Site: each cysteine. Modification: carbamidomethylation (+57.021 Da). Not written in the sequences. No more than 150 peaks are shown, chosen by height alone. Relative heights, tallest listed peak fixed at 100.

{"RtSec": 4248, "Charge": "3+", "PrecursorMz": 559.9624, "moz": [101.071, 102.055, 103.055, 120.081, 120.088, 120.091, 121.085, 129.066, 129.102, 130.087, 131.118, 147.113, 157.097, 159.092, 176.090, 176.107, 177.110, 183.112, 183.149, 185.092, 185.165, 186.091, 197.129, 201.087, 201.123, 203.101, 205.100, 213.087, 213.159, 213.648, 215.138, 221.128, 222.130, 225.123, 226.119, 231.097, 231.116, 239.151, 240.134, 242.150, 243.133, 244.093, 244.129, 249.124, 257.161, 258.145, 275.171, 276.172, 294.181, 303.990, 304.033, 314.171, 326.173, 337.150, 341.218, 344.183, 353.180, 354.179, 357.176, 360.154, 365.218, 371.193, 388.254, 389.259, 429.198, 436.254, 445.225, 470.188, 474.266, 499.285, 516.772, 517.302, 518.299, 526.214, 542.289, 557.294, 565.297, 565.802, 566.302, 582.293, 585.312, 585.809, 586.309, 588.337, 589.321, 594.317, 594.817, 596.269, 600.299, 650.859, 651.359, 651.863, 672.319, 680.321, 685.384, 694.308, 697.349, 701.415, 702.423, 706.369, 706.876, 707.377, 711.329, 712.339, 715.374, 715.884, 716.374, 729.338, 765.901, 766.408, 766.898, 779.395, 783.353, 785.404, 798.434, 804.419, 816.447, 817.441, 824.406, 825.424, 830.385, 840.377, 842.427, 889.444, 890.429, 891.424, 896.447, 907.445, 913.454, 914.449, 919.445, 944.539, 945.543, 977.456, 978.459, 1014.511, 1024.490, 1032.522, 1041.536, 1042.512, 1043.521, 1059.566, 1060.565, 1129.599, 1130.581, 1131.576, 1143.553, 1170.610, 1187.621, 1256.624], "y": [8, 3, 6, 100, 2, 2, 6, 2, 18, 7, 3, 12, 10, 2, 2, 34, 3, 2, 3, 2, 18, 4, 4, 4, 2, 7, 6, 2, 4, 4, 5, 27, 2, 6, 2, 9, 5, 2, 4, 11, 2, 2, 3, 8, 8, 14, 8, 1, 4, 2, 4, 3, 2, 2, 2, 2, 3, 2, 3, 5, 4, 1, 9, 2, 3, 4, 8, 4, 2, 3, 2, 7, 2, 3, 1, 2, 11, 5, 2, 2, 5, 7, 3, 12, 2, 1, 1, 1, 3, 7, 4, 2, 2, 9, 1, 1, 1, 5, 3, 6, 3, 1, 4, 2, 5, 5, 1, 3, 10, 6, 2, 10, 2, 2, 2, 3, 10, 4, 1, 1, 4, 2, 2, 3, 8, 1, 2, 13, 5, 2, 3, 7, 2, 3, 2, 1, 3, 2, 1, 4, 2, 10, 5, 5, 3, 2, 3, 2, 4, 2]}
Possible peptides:
- FTELQDKDIAELQK, 99%
Chemical formula: C74H120N18O26
Theoretical neutral mass: 1676.8621 Da
Precursor mass error: +1.9 ppm
Share of listed intensity explained: 59%
Peak labels:
| m/z | ion |
|---|---|
| 147.11 | y1 +K |
| 275.17 | y2 +Q |
| 388.25 | y3 +L |
| 517.30 | y4 +E |
| 588.34 | y5 +A |
| 701.42 | y6 +I |
| 816.45 | y7 +D |
| 944.54 | y8 +K |
| 1059.57 | y9 +D |
| 1187.62 | y10 +Q |
| 594.32 | y10 2+ |
| 650.86 | y11 2+ +L |
| 715.37 | y12 2+ +E |
| 765.90 | y13 2+ +T |
| 249.12 | b2 +FT |
| 977.46 | b8 |
| 129.10 | y1-H2O |
| 130.09 | y1-NH3 |
| 257.16 | y2-H2O |
| 258.15 | y2-NH3 |
| 499.29 | y4-H2O |
| 798.43 | y7-H2O |
| 1170.61 | y10-NH3 |
| 585.31 | y10-H2O 2+ |
| 585.81 | y10-NH3 2+ |
| 706.37 | y12-H2O 2+ |
| 231.12 | b2-H2O |
| 360.15 | b3-H2O |
| 1143.55 | b10-H2O |
| 221.13 | a2 |
| 201.09 | AE internal |
| 203.10 | TE-CO internal |
| 213.09 | TE-H2O internal |
| 215.14 | EL-CO internal |
| 225.12 | EL-H2O internal |
| 231.10 | TE internal |
| 242.15 | LQ internal |
| 243.13 | EL internal |
| 244.09 | QD internal |
| 244.13 | DK internal |
| 314.17 | IAE internal |
| 326.17 | TEL-H2O internal |
| 344.18 | TEL internal |
| 353.18 | ELQ-H2O internal |
| 357.18 | LQD internal |
| 371.19 | ELQ internal |
| 429.20 | DIAE internal |
| 101.07 | Q immonium |
| 102.06 | E immonium |
| 120.08 | F immonium |
| 121.09 | F immonium iso1 |
| 222.13 | a2 iso1 |
| 276.17 | y2 iso1 |
| 389.26 | y3 iso1 |
| 586.31 | y10-NH3 2+ iso1 |
| 594.82 | y10 2+ iso1 |
| 651.36 | y11 2+ iso1 |
| 651.86 | y11 2+ iso2 |
| 702.42 | y6 iso1 |
| 706.88 | y12-H2O 2+ iso1 |
| 707.38 | y12-H2O 2+ iso2 |
| 766.41 | y13 2+ iso1 |
| 945.54 | y8 iso1 |
| 978.46 | b8 iso1 |
| 1060.57 | y9 iso1 |
Probably co-isolated: VIQVDEAAFK, 2+, precursor 560.31. Ions: b2 213.16, y2 294.18, b3 341.22, y3 365.22, y4 436.25, y5 565.30, y6 680.32, y7 779.40, y8 907.45

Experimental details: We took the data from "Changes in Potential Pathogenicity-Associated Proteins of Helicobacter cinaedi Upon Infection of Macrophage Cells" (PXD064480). This one is from Helicobacter cinaedi CCUG 18818 = ATCC BAA-847. Recorded for this sample: strain: ATCC BAA-847. Enzyme: trypsin. Analysis was carried out on Q Exactive HF.